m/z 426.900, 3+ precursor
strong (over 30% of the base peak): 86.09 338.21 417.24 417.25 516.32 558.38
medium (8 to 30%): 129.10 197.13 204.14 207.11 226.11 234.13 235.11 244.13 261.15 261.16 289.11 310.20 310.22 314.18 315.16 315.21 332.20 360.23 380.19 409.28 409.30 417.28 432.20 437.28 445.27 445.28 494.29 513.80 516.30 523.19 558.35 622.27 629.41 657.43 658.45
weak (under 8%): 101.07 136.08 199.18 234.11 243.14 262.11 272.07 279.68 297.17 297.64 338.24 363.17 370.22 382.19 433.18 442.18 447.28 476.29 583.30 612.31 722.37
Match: AYQC(+57.02)VVLLQGK
Match confidence: 0.90
Alternatives: none
Elemental formula: C57H95N15O16S
Calculated mass: 1277.6802 Da
Explained intensity: 19%
Bond coverage: 8 of 10
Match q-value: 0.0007
Protein: Arginine--tRNA ligase, cytoplasmic (RARS1, P54136)
Protein's organism: Homo sapiens
Precursor neutral mass: 1277.678 Da
Order not fixed by the main ion series: A1-Y2, G10-K11
Fragment assignments: 86.09 -> Imm-L/I | 101.07 -> Imm-Q | 136.08 -> Imm-Y | 204.14 -> y2 | 207.11 -> a2 | 235.11 -> b2 | 279.68 -> y5++ | 314.18 -> y3-H2O | 315.16 -> y3-NH3 | 332.20 -> y3 | 363.17 -> b3 | 445.28 -> y4 | 523.19 -> b4 | 622.27 -> b5 | 657.43 -> y6

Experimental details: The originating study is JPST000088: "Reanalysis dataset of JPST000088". Organism: Homo sapiens. Raw data were re-searched with three search engines and a combined score under target-decoy FDR control. Runs are repeated analyses of the same fibroblast line, with no experimental groups. Proteins were digested with trypsin. Data were collected on TripleTOF 5600.